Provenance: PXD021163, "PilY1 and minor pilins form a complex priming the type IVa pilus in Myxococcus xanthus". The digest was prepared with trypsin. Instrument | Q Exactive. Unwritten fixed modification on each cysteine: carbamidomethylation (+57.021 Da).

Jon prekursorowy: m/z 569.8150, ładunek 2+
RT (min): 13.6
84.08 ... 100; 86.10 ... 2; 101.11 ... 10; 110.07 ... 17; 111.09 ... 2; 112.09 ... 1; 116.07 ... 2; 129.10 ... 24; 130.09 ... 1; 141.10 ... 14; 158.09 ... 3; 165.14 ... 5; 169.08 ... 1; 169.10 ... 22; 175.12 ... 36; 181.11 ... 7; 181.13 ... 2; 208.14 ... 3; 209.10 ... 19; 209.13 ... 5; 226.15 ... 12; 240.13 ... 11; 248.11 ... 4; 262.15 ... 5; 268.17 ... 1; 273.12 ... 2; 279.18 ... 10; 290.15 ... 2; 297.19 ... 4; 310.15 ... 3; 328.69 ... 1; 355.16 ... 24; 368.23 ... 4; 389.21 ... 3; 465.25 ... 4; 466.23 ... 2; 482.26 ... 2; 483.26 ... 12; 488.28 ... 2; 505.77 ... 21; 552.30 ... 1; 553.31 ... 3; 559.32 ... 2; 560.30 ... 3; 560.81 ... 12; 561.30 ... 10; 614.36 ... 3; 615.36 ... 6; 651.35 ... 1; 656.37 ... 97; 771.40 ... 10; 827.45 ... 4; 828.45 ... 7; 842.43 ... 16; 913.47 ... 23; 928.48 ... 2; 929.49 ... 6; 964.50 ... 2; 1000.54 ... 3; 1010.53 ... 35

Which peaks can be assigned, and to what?
m/z 175.12: y1 +R
m/z 290.15: y2 +D
m/z 389.21: y3 +V
m/z 488.28: y4 +V
m/z 559.32: y5 +A
m/z 656.37: y6 +P
m/z 328.69: y6++
m/z 771.40: y7 +D
m/z 842.43: y8 +A
m/z 913.47: y9 +A
m/z 1010.53: y10 +P
m/z 505.77: y10++
m/z 226.15: b2 +KP
m/z 297.19: b3 +A
m/z 368.23: b4 +A
m/z 483.26: b5 +D
m/z 651.35: b7 +PA
m/z 158.09: y1-NH3
m/z 273.12: y2-NH3
m/z 208.14: b2-H2O
m/z 209.13: b2-NH3
m/z 279.18: b3-H2O
m/z 465.25: b5-H2O
m/z 466.23: b5-NH3
m/z 101.11: a1
m/z 560.81: prec-H2O++
m/z 561.30: prec-NH3++
m/z 141.10: internal-PA-CO
m/z 169.10: internal-PA
m/z 240.13: internal-PAA
m/z 268.17: internal-PAV
m/z 355.16: internal-PAAD
m/z 482.26: internal-PAVVD
m/z 84.08: Imm-K-NH3
m/z 112.09: Imm-R-NH3

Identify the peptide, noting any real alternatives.
KPAADPAVVDR - 99%

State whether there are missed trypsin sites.
No missed cleavages.